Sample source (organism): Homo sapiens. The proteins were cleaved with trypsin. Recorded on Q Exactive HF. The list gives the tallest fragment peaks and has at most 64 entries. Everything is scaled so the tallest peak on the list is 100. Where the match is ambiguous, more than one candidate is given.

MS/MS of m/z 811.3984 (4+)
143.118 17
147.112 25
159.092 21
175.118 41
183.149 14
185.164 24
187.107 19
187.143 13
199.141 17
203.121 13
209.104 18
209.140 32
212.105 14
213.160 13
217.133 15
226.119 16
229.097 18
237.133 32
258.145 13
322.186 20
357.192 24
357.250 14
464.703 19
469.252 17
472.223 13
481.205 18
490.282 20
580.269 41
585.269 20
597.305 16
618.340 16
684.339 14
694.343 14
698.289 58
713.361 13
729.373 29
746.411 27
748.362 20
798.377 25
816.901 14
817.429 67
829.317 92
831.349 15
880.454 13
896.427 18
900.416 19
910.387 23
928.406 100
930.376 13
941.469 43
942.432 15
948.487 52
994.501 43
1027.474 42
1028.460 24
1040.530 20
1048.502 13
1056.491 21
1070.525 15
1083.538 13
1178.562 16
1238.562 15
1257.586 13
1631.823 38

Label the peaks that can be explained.
y(1)+ +K at 147.112, y(4)+ +TLE at 490.282, y(5)+ +Q at 618.340, y(6)+ +Q at 746.411, y(7)+ +A at 817.429, y(8)+ +M at 948.487, y(15)+ at 1631.823, y(16)++ +K at 880.454, y(18)++ +PM at 994.501, b(2)+ +AH at 209.104, b(6)+ at 698.289, b(7)+ +M at 829.317, b(8)+ +V at 928.406, b(8)++ at 464.703, b(9)+ +V at 1027.474, y(2)-H2O+ at 258.145, y(4)-NH3++ at 237.133, y(6)-NH3+ at 729.373, b(8)-H2O+ at 910.387, int VL-CO at 185.164, int VL at 213.160, int DPMK at 472.223, int PGGPFE at 585.269, W immonium at 159.092

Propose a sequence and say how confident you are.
{"AHSDTWMVVLDPMKPGGPFEVMAQQTLEK": "almost certain"}

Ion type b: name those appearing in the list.
b2, b6, b7, b8 and b9.

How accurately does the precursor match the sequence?
+1.1 ppm, based on a calculated m/z of 811.3975.